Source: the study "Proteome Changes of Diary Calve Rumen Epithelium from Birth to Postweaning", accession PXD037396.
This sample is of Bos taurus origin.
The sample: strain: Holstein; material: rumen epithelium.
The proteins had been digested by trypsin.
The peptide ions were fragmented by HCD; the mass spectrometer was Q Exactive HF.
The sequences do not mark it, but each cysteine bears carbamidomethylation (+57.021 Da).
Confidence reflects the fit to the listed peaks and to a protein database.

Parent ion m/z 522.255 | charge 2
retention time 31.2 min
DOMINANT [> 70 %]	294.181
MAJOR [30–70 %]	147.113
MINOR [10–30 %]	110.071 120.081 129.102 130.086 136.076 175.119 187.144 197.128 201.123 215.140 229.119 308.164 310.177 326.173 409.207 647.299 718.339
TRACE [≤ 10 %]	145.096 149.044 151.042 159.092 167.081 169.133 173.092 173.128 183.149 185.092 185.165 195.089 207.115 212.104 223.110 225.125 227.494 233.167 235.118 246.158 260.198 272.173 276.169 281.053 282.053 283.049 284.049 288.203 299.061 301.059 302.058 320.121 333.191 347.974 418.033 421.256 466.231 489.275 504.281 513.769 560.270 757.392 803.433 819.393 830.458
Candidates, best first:
- [Gln->pyro-Glu]-QITASSYYK: 99%
Modified residues: cyclisation to pyroglutamate on the N-terminus | Calculated monoisotopic mass: 1042.4971 Da | Explained intensity: 33% | Backbone bonds with an ion: 6 of 8 | Taxon: Bos taurus | Neutral mass: 1042.495 Da | Order not shown by the fragments: Q1-I2, S6-Y7
Peak identities: {"y1 +K": 147.113, "y2 +Y": 310.177, "y4 +SY": 560.270, "y5 +S": 647.299, "y6 +A": 718.339, "y7 +T": 819.393, "b2 +[Gln->pyro-Glu]-QI": 225.125, "b3 +T": 326.173, "y1-H2O": 129.102, "y1-NH3": 130.086, "b2-H2O": 207.115, "b3-H2O": 308.164, "b5-H2O": 466.231, "a2": 197.128, "imm(Y)": 136.076}